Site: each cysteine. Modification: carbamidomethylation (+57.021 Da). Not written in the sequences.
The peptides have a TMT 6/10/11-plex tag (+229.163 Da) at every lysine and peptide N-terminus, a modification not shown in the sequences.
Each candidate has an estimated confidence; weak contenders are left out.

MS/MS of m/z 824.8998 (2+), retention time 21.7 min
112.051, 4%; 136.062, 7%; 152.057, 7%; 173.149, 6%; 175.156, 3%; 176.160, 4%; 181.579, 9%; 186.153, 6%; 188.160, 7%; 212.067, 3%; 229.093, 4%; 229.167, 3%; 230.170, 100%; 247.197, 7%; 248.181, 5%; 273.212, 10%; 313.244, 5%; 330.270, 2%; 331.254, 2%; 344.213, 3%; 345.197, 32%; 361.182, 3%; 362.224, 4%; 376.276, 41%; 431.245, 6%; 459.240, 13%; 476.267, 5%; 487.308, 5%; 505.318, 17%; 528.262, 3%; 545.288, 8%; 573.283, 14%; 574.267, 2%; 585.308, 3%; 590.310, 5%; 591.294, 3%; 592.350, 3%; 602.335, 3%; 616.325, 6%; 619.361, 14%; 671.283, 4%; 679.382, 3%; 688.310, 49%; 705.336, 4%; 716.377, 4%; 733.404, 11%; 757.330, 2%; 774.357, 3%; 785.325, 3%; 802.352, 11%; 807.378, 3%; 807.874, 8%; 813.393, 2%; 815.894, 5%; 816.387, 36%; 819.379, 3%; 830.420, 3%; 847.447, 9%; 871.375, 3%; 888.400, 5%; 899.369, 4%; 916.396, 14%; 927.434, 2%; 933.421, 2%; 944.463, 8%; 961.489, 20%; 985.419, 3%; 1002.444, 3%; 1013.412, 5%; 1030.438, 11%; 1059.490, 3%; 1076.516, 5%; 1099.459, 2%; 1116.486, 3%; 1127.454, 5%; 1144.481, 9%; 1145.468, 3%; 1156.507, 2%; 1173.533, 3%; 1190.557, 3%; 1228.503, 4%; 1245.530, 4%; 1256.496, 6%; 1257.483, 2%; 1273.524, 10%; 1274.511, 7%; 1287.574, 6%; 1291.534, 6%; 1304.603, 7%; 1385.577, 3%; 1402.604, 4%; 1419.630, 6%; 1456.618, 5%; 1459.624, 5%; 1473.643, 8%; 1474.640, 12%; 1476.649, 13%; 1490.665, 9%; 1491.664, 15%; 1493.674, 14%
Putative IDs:
1. DNNDNNNNEK [0.99]
Mods: only the fixed ones
Mass error: -0.2 ppm
Intensity explained: 65%
Cleavages seen: 9 of 9
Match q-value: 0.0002
Protein match: Rhoptry associated adhesin (PF3D7_1012200, Q8IJS3)
Residues: 77-86
Taxon: Plasmodium falciparum
Measured neutral mass: 1647.785 Da
Residues the ladder does not order: none
What each peak is:
229.09 internal-NN
230.17 cleaved tag
345.20 b1
376.28 y1
431.25 a2
459.24 b2
487.31 y2-H2O
505.32 y2
545.29 a3
573.28 b3
602.34 y3-NH3
619.36 y3
671.28 b4-NH3
688.31 b4
716.38 y4-NH3
733.40 y4
774.36 a5
785.33 b5-NH3
802.35 b5
815.89 prec-H2O 2+
816.39 prec-NH3 2+
830.42 y5-NH3
847.45 y5
888.40 a6
899.37 b6-NH3
916.40 b6
944.46 y6-NH3
961.49 y6
1002.44 a7
1013.41 b7-NH3
1030.44 b7
1059.49 y7-NH3
1076.52 y7
1116.49 a8
1127.45 b8-NH3
1144.48 b8
1173.53 y8-NH3
1190.56 y8
1245.53 a9
1256.50 b9-NH3
1273.52 b9
1287.57 y9-NH3
1304.60 y9

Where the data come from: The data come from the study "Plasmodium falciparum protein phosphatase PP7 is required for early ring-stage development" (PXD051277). In terms of species, the sample is from Plasmodium falciparum 3D7. Recorded for this sample: strain: 3D7 DiCre PP7-HA:loxP; material: schizonts (saponin-lysed parasite pellet); medium: RPMI 1640 with Albumax II in human erythrocytes; extract: SMOAC phosphopeptide enrichment, basic reversed-phase fractionation; tmt channels: vehicle (DMSO) vs rapamycin-induced PP7 disruption, 5 each; fraction: fraction 4. For digestion, trypsin was used. The instrument in this experiment was Orbitrap Eclipse; ions were fragmented by HCD.